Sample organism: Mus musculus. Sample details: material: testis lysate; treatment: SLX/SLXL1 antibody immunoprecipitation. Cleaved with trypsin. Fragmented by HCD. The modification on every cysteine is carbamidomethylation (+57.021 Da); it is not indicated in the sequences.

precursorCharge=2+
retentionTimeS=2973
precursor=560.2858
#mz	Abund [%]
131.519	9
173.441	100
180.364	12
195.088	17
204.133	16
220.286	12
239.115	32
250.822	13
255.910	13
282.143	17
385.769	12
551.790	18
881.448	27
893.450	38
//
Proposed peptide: THTMGGAFLGK
Estimated confidence: 60%
Precursor neutral mass: 1118.557 Da
Peak assignments:
204.13  y(2)
239.12  b(2)
881.45  y(9)